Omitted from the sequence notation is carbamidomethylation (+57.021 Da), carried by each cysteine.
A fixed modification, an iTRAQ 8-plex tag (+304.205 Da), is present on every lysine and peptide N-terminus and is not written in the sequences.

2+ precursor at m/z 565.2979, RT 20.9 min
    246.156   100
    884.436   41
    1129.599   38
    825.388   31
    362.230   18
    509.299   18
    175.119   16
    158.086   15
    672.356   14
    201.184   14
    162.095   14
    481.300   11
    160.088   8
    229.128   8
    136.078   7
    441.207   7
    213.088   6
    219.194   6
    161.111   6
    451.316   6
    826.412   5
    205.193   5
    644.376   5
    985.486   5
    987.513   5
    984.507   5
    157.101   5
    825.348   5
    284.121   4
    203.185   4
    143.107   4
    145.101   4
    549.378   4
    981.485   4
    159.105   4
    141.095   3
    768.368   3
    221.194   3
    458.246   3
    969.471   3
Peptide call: GFYPDAR [98%]
Molecular formula: C45[13C]7H76N13[15N]O14
Theoretical neutral mass: 1128.5871 Da
Backbone bonds with an ion: 5 of 6
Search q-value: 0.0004
Neutral mass: 1128.581 Da
Peak identities: y1 (175.119), y2 (246.156), y6 (768.368), b1 (362.230), b2 (509.299), b3 (672.356), b5 (884.436), y2-NH3 (229.128), y4-NH3 (441.207), a2 (481.300), a3 (644.376), PD internal (213.088), PDA internal (284.121), imm(Y) (136.078)

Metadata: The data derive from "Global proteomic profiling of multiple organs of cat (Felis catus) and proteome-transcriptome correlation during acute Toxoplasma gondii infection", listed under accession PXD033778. Sampled organism(s): Felis catus. Sample conditions: time: 7 days post-infection. Protein cleavage by trypsin. Analysis was carried out on TripleTOF 5600.